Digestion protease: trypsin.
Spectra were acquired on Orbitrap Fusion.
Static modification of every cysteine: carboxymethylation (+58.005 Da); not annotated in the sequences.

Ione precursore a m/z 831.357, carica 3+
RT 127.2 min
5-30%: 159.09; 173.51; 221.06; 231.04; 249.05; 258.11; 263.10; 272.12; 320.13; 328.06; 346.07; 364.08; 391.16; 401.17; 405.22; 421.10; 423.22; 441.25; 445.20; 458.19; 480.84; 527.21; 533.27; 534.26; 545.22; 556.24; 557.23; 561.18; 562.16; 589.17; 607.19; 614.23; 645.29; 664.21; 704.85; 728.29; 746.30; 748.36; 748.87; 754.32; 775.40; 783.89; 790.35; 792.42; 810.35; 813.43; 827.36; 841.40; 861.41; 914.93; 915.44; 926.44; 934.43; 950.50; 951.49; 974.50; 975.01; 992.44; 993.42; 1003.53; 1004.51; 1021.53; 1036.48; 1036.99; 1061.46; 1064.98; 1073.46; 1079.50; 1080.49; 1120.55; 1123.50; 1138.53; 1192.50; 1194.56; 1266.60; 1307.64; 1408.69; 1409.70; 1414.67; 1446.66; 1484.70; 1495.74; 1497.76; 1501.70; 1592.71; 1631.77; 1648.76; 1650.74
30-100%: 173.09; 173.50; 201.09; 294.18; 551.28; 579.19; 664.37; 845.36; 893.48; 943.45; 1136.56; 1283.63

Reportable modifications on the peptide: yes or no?
No, none to report.

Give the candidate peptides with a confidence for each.
1) CSDGWGFDASTLDEHGAMLFFK - 0.99

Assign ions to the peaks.
159.09 (W immonium), 221.06 (a2), 231.04 (b2-H2O), 249.05 (b2), 294.18 (y2), 320.13 (internal GFD), 346.07 (b3-H2O), 364.08 (b3), 391.16 (internal GFDA), 421.10 (b4), 441.25 (y3), 579.19 (a5), 589.17 (b5-H2O), 607.19 (b5), 704.85 (y12++), 748.36 (y13++), 748.87 (y13++ 13C), 783.89 (y14++), 813.43 (y7), 841.40 (y15++), 914.93 (y16++), 915.44 (y16++ 13C), 934.43 (y17-H2O++), 943.45 (y17++), 950.50 (y8), 1036.48 (y18++), 1036.99 (y18++ 13C), 1064.98 (y19++), 1194.56 (y10), 1307.64 (y11), 1408.69 (y12), 1409.70 (y12 13C), 1495.74 (y13)

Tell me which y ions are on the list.
y2, y3, y7, y8, y10, y11, y12, y13, y14, y15, y16, y17, y18 and y19.